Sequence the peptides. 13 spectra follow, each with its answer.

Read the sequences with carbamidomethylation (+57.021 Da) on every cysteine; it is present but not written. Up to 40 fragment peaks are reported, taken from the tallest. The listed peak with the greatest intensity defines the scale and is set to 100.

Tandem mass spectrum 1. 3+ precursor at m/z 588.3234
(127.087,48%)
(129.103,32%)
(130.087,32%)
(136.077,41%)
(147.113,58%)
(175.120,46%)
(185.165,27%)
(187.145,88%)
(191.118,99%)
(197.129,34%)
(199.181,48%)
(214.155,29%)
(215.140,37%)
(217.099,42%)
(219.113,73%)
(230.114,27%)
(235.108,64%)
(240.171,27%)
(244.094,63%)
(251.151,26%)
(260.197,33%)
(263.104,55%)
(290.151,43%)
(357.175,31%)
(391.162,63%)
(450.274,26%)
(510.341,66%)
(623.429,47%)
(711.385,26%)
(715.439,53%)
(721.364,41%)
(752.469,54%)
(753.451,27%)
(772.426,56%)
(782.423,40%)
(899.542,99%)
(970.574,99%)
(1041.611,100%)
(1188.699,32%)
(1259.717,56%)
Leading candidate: FDQIAFAAFELHILK
Estimated probability: 99%
Also possible: none
Modifications: none | Calculated monoisotopic mass: 1761.9454 Da | Precursor mass error: +1.7 ppm | Explained intensity: 66% | Residues the ladder does not order: F1-D2, A5-F6
Peak identities: y1 = 147.113, y2 = 260.197, y3^2 = 187.145, y4 = 510.341, y5 = 623.429, y6 = 752.469, y7 = 899.542, y7^2 = 450.274, y8 = 970.574, y9 = 1041.611, y11 = 1259.717, b2 = 263.104, b3 = 391.162, y1-18 = 129.103, y1-17 = 130.087, a2 = 235.108, internal AF-28 = 191.118, internal AF = 219.113, internal DQ = 244.094, internal LH = 251.151, internal AFA = 290.151, internal DQI = 357.175

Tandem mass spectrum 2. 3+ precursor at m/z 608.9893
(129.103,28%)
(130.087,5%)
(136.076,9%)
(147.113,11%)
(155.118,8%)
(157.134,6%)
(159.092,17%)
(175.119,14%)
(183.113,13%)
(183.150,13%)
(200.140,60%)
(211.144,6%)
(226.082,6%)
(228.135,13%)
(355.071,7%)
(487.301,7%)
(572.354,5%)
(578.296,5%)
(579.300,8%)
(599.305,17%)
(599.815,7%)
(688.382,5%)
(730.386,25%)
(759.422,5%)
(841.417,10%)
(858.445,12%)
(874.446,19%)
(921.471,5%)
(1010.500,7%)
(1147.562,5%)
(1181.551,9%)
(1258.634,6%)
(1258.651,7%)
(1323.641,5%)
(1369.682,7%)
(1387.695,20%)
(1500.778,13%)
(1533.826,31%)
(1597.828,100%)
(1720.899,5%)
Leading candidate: NLPIETHVM(ox)DLEAAKK
Estimated probability: 85%
Also possible: none
Modifications: oxidation on M9 | Calculated monoisotopic mass: 1823.9451 Da | Precursor mass error: +0.5 ppm | Explained intensity: 59% | Protein match: Alanine--tRNA ligase (alaS, A0A7H8UDQ4) | Protein positions: 623-638 | Residues the ladder does not order: N1-L2, H7-V8, M9-K15
Peak identities: y1 = 147.113, y8 = 921.471, y10^2 = 579.300, y11 = 1258.651, y12 = 1387.695, y13 = 1500.778, y14 = 1597.828, b2 = 228.135, y1-18 = 129.103, y1-17 = 130.087, y12-18 = 1369.682, y14-64 = 1533.826, a2 = 200.140, internal LP-28 = 183.150, internal LP = 211.144, internal PIETH = 578.296

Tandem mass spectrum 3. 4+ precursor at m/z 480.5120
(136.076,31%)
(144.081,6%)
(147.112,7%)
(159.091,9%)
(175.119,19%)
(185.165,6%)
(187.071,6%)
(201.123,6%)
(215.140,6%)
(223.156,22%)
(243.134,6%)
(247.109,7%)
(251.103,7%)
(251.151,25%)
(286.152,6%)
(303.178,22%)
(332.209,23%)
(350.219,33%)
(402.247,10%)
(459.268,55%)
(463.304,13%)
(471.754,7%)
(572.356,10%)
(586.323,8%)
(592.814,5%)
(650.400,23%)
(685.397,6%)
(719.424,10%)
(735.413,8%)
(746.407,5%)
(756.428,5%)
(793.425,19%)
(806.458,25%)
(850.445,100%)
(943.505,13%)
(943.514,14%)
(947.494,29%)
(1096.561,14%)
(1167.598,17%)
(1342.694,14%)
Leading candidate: HIVINGDNLHAYLGVQR
Estimated probability: 99%
Also possible: none
Modifications: none | Calculated monoisotopic mass: 1918.0173 Da | Precursor mass error: +0.8 ppm | Explained intensity: 56% | Residues the ladder does not order: H1-I2, G6-L9
Peak identities: y1 = 175.119, y2 = 303.178, y3 = 402.247, y4 = 459.268, y5 = 572.356, y6 = 735.413, y7 = 806.458, y8 = 943.514, y12 = 1342.694, b2 = 251.151, b3 = 350.219, b4 = 463.304, b11^2 = 592.814, y2-17 = 286.152, b3-18 = 332.209, b10-17 = 1096.561, b11-17 = 1167.598, a2 = 223.156, Y immonium = 136.076

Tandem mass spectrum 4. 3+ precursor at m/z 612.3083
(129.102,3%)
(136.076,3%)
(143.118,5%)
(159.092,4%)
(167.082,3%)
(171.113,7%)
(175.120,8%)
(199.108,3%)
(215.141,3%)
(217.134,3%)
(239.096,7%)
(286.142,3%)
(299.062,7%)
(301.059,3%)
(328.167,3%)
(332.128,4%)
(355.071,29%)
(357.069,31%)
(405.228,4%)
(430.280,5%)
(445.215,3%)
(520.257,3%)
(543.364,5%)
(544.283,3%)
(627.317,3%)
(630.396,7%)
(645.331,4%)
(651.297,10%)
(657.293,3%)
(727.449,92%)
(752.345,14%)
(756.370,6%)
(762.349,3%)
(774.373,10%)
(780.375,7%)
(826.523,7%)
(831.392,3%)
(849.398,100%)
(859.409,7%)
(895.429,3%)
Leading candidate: MAELVTELVPTMDMVR
Estimated probability: 99%
Also possible: none
Modifications: none | Calculated monoisotopic mass: 1833.9039 Da | Precursor mass error: -0.4 ppm | Explained intensity: 41% | Protein match: Glutamate-1-semialdehyde 2,1-aminomutase (hemL, A0AAW6S8Y5) | Protein positions: 95-110 | Residues the ladder does not order: M1-E3, L8-V9, M14-V15
Peak identities: y1 = 175.120, y3 = 405.228, y4 = 520.257, y5 = 651.297, y6 = 752.345, y7 = 849.398, b3 = 332.128, b4 = 445.215, b5 = 544.283, b6 = 645.331, b7 = 774.373, y7-18 = 831.392, b6-18 = 627.317, internal PT-28 = 171.113, internal PT = 199.108

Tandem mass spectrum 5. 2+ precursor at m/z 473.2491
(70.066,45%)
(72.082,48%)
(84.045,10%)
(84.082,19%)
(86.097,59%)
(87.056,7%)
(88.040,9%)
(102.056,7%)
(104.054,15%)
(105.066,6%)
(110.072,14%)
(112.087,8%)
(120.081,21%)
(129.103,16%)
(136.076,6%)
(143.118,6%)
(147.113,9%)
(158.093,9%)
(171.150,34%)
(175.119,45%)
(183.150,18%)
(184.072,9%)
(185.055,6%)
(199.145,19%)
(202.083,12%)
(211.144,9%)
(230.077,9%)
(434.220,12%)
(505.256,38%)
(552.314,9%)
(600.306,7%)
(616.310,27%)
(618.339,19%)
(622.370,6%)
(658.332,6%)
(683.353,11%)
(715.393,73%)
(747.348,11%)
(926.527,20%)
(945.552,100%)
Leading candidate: VVMPM(ox)GAPK
Estimated probability: 85%
Also possible: VVM(ox)PMGAPK (5%)
These differ only in where the modification sits.
Modifications: oxidation on M5 | Calculated monoisotopic mass: 944.4823 Da | Precursor mass error: +1.4 ppm | Explained intensity: 32% | Residues the ladder does not order: P4-P8
Peak identities, taking the likeliest candidate: y1 = 147.113, y6 = 616.310, y7 = 747.348, b2 = 199.145, y1-18 = 129.103, y6-64 = 552.314, y7-64 = 683.353, a2 = 171.150, P immonium = 70.066, V immonium = 72.082, K-17 immonium = 84.082, M immonium = 104.054

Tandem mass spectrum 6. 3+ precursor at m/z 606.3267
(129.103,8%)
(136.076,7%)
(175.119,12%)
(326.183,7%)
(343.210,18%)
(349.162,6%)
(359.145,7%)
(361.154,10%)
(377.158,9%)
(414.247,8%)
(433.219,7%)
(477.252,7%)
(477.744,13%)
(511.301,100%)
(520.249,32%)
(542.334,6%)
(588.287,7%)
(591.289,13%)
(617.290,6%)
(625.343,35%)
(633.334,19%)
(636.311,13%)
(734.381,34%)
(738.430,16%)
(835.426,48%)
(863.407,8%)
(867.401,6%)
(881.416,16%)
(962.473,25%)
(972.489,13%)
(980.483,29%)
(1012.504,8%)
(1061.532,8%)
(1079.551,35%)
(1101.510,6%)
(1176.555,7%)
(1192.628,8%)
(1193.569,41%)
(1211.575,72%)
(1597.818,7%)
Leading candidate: IAQENHTSVVLNPAPAR
Estimated probability: 99%
Also possible: none
Modifications: none | Calculated monoisotopic mass: 1815.9591 Da | Precursor mass error: -0.5 ppm | Explained intensity: 44% | Protein match: Ribokinase (rbsK, A0A7H8UKK7) | Protein positions: 155-171 | Residues the ladder does not order: I1-S8, P15-A16
Peak identities: y1 = 175.119, y3 = 343.210, y4 = 414.247, y5 = 511.301, y6 = 625.343, y7 = 738.430, b8 = 881.416, b9 = 980.483, b10 = 1079.551, b11 = 1192.628, y3-17 = 326.183, b8-18 = 863.407, b9-18 = 962.473, b10-18 = 1061.532

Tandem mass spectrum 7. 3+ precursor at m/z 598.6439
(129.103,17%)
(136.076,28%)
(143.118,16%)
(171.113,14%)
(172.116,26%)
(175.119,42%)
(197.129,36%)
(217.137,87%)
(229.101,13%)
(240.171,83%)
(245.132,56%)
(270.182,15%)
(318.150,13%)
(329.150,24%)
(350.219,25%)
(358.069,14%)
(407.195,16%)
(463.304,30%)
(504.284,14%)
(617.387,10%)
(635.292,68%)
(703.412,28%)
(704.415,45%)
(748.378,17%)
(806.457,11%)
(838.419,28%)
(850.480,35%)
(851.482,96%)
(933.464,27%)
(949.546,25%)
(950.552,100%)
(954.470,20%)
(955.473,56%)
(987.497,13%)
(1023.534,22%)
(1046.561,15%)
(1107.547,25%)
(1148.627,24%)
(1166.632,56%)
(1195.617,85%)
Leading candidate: LVHIPEDELLPMMEK
Estimated probability: 90%
Also possible: none
Modifications: none | Calculated monoisotopic mass: 1792.9103 Da | Precursor mass error: -0.3 ppm | Explained intensity: 17% | Residues the ladder does not order: L1-H3, P5-E8, P11-M12, M13-K15
Peak identities: y3 = 407.195, y5 = 635.292, y5^2 = 318.150, y6 = 748.378, b3 = 350.219, b4 = 463.304, b8 = 933.464, b9 = 1046.561, y1-18 = 129.103

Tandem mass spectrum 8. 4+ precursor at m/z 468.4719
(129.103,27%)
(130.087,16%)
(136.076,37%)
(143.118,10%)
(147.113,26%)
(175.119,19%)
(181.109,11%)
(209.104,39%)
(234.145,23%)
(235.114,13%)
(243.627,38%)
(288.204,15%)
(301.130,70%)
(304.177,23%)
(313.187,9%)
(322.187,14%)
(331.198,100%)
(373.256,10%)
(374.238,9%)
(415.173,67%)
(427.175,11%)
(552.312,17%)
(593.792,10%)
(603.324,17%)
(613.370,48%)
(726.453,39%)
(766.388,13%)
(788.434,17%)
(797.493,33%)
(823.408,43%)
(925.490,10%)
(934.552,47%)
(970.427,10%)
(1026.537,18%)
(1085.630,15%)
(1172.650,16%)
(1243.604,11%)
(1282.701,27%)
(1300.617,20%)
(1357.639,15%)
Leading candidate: YHNVGGGCTHWGTIPSK
Estimated probability: 99%
Also possible: none
Modifications: only the fixed ones | Calculated monoisotopic mass: 1869.8581 Da | Precursor mass error: +0.2 ppm | Explained intensity: 47% | Residues the ladder does not order: Y1-H2, W11-I14
Peak identities: y1 = 147.113, y2 = 234.145, y3 = 331.198, y7 = 788.434, y8 = 925.490, y9 = 1026.537, y10^2 = 593.792, y11 = 1243.604, y12 = 1300.617, y13 = 1357.639, b2 = 301.130, b3 = 415.173, y1-18 = 129.103, y1-17 = 130.087, y3-18 = 313.187, Y immonium = 136.076

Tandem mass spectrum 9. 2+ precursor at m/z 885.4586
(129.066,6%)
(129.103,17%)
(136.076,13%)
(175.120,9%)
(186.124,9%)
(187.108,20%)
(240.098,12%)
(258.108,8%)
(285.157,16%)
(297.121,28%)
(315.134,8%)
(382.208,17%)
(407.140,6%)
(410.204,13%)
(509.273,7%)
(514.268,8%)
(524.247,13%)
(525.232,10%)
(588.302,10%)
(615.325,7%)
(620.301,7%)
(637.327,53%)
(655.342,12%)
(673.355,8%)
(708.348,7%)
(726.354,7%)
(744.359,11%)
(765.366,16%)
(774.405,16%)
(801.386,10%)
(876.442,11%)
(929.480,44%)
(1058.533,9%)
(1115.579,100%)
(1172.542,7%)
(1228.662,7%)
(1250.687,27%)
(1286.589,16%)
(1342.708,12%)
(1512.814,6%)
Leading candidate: EQGLNLPMITATEGKPA
Estimated probability: 99%
Also possible: none
Modifications: none | Calculated monoisotopic mass: 1768.9029 Da | Precursor mass error: -0.2 ppm | Explained intensity: 59% | Protein match: Urocanate hydratase (hutU, A0A7H8UK53) | Protein positions: 546-562 | Residues the ladder does not order: E1-Q2, P7-I9, A11-K15, P16-A17
Peak identities: y2 = 187.108, y7 = 673.355, y8 = 774.405, y11 = 1115.579, y12 = 1228.662, y13 = 1342.708, y15 = 1512.814, b2 = 258.108, b3 = 315.134, b6 = 655.342, b2-18 = 240.098, b3-18 = 297.121, b4-18 = 410.204, b5-18 = 524.247, b5-17 = 525.232, b6-18 = 637.327, internal GK = 186.124, internal GLN = 285.157, internal PMITA = 514.268, internal PMITAT = 615.325

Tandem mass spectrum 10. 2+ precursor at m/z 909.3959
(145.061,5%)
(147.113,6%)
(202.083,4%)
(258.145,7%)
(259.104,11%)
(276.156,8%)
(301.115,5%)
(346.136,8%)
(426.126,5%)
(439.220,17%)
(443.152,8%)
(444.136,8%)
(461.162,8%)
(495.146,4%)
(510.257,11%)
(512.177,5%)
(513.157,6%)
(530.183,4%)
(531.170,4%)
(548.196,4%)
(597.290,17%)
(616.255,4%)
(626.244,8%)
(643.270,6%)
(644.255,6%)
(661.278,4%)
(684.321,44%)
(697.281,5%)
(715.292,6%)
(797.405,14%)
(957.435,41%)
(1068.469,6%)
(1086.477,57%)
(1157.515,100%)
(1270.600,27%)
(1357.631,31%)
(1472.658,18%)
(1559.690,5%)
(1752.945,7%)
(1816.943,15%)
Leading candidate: SGNSDSLAECISSAYEK
Estimated probability: 99%
Also possible: none
Modifications: only the fixed ones | Calculated monoisotopic mass: 1816.7785 Da | Precursor mass error: -0.7 ppm | Explained intensity: 89% | Protein match: Glycosyltransferase family 4 protein (HWQ14_12980, A0A7H8UF14) | Protein positions: 314-330 | Residues the ladder does not order: S1-G2
Peak identities: y1 = 147.113, y2 = 276.156, y3 = 439.220, y4 = 510.257, y5 = 597.290, y6 = 684.321, y7 = 797.405, y8 = 957.435, y9 = 1086.477, y10 = 1157.515, y11 = 1270.600, y12 = 1357.631, y13 = 1472.658, y14 = 1559.690, b2 = 145.061, b3 = 259.104, b4 = 346.136, b5 = 461.162, b6 = 548.196, b7 = 661.278, y2-18 = 258.145, y9-18 = 1068.469, b5-18 = 443.152, b5-17 = 444.136, b6-18 = 530.183, b6-17 = 531.170, b7-18 = 643.270, b7-17 = 644.255, b8-17 = 715.292, internal NS = 202.083

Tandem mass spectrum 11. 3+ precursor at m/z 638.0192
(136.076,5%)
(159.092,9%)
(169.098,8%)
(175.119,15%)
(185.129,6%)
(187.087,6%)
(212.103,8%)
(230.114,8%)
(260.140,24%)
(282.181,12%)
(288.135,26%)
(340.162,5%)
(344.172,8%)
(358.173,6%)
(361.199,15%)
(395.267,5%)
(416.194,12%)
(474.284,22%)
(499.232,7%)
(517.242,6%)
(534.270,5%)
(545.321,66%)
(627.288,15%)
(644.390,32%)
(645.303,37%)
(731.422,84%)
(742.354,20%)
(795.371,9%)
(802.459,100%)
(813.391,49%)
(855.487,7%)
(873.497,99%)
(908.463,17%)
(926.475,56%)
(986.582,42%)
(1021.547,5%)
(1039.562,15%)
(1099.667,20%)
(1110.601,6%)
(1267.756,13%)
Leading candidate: TWQTQPALLAASVALWR
Estimated probability: 99%
Also possible: none
Modifications: none | Calculated monoisotopic mass: 1911.0367 Da | Precursor mass error: -0.5 ppm | Explained intensity: 97% | Residues the ladder does not order: T1-W2
Peak identities: y1 = 175.119, y2 = 361.199, y3 = 474.284, y4 = 545.321, y5 = 644.390, y6 = 731.422, y7 = 802.459, y8 = 873.497, y9 = 986.582, y10 = 1099.667, y12 = 1267.756, b2 = 288.135, b3 = 416.194, b4 = 517.242, b5 = 645.303, b6 = 742.354, b7 = 813.391, b8 = 926.475, b9 = 1039.562, b10 = 1110.601, y2-17 = 344.172, y8-18 = 855.487, b4-18 = 499.232, b5-18 = 627.288, b8-18 = 908.463, b9-18 = 1021.547, a2 = 260.140, internal PA = 169.098, internal AL = 185.129, internal QT-18 = 212.103, internal QT = 230.114, internal PAL = 282.181, internal QTQ-18 = 340.162, internal QTQ = 358.173, internal PALL = 395.267, W immonium = 159.092

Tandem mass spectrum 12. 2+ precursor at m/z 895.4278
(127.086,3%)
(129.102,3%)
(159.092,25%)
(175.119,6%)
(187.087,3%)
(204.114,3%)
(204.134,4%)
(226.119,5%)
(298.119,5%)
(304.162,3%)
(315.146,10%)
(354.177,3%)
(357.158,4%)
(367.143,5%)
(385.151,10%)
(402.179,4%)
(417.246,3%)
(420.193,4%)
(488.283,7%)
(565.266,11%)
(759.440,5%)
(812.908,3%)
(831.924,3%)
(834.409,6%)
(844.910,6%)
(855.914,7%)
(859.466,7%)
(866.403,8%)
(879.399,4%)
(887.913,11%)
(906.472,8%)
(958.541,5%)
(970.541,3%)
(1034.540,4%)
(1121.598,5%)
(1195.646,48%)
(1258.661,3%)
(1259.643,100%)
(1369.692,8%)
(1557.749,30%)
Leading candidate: ESWQPQQM(ox)SALALER
Estimated probability: 99%
Also possible: none
Modifications: oxidation on M8 | Calculated monoisotopic mass: 1788.8465 Da | Precursor mass error: -3.0 ppm | Explained intensity: 64% | Protein match: Formate-dependent phosphoribosylglycinamide formyltransferase (purT, A0A7H8UFW8) | Protein positions: 232-246 | Residues the ladder does not order: E1-Q4, P5-Q6, S9-L11
Peak identities: y1 = 175.119, y2 = 304.162, y3 = 417.246, y4 = 488.283, y7 = 759.440, y8 = 906.472, y9 = 1034.540, y11 = 1259.643, y9-64 = 970.541, y11-64 = 1195.646, y12-18 = 1369.692, b3-18 = 385.151, internal QP = 226.119, internal WQ = 315.146, internal QPQ = 354.177, internal SWQ = 402.179, W immonium = 159.092

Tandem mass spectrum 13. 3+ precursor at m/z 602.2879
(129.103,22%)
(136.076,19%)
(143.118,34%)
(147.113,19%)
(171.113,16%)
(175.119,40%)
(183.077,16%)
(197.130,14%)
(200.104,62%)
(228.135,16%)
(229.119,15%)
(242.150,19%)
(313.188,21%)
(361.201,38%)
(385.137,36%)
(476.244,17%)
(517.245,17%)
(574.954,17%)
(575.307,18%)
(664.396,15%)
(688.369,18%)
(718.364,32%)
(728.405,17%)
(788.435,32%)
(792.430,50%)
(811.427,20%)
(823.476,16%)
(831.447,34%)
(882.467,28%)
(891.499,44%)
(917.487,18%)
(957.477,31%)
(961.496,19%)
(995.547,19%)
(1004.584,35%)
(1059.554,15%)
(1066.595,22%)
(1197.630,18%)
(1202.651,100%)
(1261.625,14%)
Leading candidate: QGTDAAMALAM(ox)GHVM(ox)LR
Estimated probability: 85%
Also possible: none
Modifications: oxidation on M11 and oxidation on M15 | Calculated monoisotopic mass: 1803.8430 Da | Precursor mass error: -0.6 ppm | Explained intensity: 23% | Protein match: nitrate reductase (quinone) (HWQ14_14855, A0A7H8UGL1) | Protein positions: 300-316 | Residues the ladder does not order: Q1-A6, M7-A8, L9-M11, G12-L16
Peak identities: y1 = 175.119, y6 = 728.405, y9 = 1059.554, y11 = 1261.625, y6-64 = 664.396, y7-64 = 811.427, y8-64 = 882.467, y9-64 = 995.547, y10-64 = 1066.595, y11-64 = 1197.630, b4-17 = 385.137

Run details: organism=Enterobacter cloacae. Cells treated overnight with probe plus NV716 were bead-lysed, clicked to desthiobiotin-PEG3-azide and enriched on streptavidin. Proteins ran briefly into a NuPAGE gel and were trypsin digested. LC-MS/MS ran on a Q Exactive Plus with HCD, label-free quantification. Proteolysis was carried out with trypsin. Recorded on Q Exactive Plus. Fragment peaks have been charge-reduced to 1+ wherever their charge could be determined.